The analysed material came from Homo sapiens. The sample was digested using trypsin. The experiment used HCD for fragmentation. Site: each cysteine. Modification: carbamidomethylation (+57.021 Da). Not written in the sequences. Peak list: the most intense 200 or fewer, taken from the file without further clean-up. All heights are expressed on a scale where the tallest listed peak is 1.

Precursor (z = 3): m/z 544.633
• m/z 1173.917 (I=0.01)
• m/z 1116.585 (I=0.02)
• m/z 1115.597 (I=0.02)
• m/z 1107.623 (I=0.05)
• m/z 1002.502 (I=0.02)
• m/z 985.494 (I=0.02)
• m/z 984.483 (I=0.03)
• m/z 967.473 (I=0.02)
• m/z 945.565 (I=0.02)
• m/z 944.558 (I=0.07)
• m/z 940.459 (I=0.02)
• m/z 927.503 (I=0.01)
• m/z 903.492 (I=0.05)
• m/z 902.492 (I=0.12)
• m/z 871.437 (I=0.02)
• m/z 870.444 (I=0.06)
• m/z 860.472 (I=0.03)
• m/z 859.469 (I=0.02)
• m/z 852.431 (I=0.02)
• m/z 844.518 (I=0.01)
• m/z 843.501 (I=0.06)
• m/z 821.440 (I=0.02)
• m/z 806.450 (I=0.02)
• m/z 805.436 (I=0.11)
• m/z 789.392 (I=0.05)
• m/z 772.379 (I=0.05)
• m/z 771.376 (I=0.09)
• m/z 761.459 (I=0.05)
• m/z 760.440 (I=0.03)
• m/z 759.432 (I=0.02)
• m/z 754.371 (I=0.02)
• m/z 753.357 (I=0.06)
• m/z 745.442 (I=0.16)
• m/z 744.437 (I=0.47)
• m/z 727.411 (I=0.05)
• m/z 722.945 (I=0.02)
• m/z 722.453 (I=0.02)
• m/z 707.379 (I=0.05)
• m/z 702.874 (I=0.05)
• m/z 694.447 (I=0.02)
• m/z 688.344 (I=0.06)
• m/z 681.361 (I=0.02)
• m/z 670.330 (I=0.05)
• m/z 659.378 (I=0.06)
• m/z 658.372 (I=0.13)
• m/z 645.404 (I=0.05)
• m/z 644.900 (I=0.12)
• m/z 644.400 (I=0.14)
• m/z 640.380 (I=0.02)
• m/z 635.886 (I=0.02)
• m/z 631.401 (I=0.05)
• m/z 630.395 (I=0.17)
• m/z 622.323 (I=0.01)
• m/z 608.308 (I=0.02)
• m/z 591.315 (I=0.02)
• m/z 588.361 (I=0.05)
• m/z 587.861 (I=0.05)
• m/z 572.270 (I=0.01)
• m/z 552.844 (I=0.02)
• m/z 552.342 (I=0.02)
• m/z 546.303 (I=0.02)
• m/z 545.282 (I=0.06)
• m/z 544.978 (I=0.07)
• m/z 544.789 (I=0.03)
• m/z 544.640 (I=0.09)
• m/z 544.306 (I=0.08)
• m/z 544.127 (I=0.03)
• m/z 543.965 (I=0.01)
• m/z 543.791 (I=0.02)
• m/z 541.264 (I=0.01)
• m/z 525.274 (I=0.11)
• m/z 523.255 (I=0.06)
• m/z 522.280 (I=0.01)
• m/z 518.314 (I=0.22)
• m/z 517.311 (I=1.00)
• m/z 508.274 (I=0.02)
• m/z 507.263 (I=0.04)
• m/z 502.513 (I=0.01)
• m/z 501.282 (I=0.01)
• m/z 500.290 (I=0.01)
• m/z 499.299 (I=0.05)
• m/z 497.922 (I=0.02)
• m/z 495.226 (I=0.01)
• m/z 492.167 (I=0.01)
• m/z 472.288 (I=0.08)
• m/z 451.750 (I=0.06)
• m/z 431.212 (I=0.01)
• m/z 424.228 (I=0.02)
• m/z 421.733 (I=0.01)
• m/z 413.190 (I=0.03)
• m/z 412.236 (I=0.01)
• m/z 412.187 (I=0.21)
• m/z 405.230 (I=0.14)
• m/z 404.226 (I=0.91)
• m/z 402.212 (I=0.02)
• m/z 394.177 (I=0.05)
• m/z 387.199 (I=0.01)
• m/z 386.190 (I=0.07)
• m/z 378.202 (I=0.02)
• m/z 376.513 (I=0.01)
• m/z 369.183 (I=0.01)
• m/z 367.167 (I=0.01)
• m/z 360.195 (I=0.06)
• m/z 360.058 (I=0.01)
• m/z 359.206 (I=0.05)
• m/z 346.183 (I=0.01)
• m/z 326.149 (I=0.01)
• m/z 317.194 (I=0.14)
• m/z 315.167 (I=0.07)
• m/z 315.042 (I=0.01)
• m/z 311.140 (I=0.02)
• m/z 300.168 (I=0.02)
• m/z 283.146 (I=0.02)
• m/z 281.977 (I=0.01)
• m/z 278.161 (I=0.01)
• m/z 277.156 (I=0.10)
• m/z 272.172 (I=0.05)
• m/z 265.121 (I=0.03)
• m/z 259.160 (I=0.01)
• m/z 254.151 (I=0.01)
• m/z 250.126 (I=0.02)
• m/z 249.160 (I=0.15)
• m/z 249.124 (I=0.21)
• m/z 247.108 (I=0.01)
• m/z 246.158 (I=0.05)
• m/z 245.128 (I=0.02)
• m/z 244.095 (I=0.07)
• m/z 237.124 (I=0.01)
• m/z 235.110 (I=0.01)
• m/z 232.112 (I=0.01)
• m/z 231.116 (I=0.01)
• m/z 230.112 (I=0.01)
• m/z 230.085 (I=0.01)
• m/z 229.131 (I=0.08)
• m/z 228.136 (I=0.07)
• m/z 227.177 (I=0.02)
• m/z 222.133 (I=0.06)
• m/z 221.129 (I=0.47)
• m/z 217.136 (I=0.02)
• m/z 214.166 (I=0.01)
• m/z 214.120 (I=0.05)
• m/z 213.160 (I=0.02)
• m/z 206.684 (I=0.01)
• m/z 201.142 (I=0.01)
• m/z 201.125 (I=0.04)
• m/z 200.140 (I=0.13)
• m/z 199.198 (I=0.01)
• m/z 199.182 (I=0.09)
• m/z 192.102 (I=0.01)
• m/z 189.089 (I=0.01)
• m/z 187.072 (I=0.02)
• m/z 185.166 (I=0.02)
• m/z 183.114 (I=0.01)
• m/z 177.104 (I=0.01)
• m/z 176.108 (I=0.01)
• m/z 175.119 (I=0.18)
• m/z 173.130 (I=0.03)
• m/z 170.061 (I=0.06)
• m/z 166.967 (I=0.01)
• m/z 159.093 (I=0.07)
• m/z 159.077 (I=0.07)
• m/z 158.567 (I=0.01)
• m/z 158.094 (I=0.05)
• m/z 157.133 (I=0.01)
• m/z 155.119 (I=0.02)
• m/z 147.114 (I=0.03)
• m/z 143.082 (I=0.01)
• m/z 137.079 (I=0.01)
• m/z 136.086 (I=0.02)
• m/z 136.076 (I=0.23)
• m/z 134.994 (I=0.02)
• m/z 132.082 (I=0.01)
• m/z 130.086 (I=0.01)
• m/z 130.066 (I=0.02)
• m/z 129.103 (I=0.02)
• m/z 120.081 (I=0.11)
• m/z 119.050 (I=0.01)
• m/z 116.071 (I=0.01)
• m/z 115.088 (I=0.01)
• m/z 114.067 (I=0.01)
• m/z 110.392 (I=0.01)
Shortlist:
1) TFYLYTVNILSAAR | 99%
Mods: none | Formula: C77H118N18O21 | Monoisotopic mass: 1630.8719 Da | Backbone bonds with an ion: 12 of 13 | From protein: DNA-directed RNA polymerase III subunit RPC3 (POLR3C, Q9BUI4) | Protein positions: 420-433 | Order not shown by the fragments: T1-F2
Annotation:
| m/z | ion |
|---|---|
| 175.12 | y1 |
| 246.16 | y2 |
| 317.19 | y3 |
| 404.23 | y4 |
| 517.31 | y5 |
| 259.16 | y5++ |
| 630.40 | y6 |
| 744.44 | y7 |
| 843.50 | y8 |
| 944.56 | y9 |
| 1107.62 | y10 |
| 249.12 | b2 |
| 412.19 | b3 |
| 525.27 | b4 |
| 688.34 | b5 |
| 789.39 | b6 |
| 1002.50 | b8 |
| 1115.60 | b9 |
| 158.09 | y1-NH3 |
| 229.13 | y2-NH3 |
| 300.17 | y3-NH3 |
| 387.20 | y4-NH3 |
| 499.30 | y5-H2O |
| 500.29 | y5-NH3 |
| 727.41 | y7-NH3 |
| 394.18 | b3-H2O |
| 507.26 | b4-H2O |
| 670.33 | b5-H2O |
| 771.38 | b6-H2O |
| 870.44 | b7-H2O |
| 984.48 | b8-H2O |
| 221.13 | a2 |
| 115.09 | internal AA-CO |
| 143.08 | internal AA |
| 159.08 | internal SA |
| 173.13 | internal TV-CO |
| 183.11 | internal TV-H2O |
| 199.18 | internal IL-CO |
| 200.14 | internal NI-CO |
| 201.13 | internal TV |
| 214.12 | internal VN |
| 227.18 | internal IL |
| 228.14 | internal NI |
| 230.11 | internal SAA |
| 237.12 | internal YT-CO |
| 247.11 | internal YT-H2O |
| 249.16 | internal YL-CO |
| 265.12 | internal YT |
| 277.16 | internal YL |
| 283.15 | internal FY-CO |
| 311.14 | internal FY |
| 315.17 | internal TVN |
| 360.20 | internal LYT-H2O |
| 378.20 | internal LYT |
| 424.23 | internal FYL |
| 541.26 | internal YLYT |
| 120.08 | Imm-F |
| 136.08 | Imm-Y |
| 137.08 | Imm-Y iso1 |
| 201.14 | internal NI-CO iso1 |
| 222.13 | a2 iso1 |
| 250.13 | b2 iso1 |
| 278.16 | internal YL iso1 |
| 405.23 | y4 iso1 |
| 413.19 | b3 iso1 |
| 518.31 | y5 iso1 |
| 631.40 | y6 iso1 |
| 745.44 | y7 iso1 |
| 772.38 | b6-H2O iso1 |
| 945.57 | y9 iso1 |
| 985.49 | b8-H2O iso1 |